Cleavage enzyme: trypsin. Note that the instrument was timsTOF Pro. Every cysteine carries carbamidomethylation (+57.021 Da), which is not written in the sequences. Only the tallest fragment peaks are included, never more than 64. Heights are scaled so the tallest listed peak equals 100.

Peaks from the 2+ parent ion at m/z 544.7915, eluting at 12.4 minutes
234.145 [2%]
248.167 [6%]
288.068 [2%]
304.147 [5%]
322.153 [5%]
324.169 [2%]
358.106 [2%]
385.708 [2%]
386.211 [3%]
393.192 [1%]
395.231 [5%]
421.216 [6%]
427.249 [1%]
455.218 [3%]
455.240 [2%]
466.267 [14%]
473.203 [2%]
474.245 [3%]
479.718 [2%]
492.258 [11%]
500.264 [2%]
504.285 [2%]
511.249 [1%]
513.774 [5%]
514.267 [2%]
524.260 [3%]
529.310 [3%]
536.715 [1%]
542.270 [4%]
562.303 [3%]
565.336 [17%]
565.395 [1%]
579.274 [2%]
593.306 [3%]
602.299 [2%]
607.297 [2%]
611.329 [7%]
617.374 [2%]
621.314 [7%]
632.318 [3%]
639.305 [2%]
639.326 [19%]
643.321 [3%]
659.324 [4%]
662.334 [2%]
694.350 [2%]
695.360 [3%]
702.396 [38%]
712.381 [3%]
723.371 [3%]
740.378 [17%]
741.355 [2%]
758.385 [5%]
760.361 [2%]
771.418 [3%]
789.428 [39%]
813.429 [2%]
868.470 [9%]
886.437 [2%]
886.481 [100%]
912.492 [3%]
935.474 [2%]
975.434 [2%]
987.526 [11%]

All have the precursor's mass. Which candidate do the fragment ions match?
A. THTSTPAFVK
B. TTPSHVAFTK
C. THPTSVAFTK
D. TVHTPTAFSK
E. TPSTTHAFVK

Choice B, TTPSHVAFTK. The number of matched b and y ions is 1 for A, 9 for B, 6 for C, 2 for D and 2 for E.

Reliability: 99%
Peaks accounted for:
- 322.153: int(PSH)
- 324.169: int(SHV)
- 386.211: y7-H2O^2
- 395.231: y3
- 421.216: b8^2
- 455.240: int(HVAF)
- 466.267: y4
- 492.258: int(PSHVA)
- 565.336: y5
- 639.326: int(PSHVAF)
- 694.350: b7
- 702.396: y6
- 771.418: y7-H2O
- 789.428: y7
- 868.470: y8-H2O
- 886.481: y8
- 987.526: y9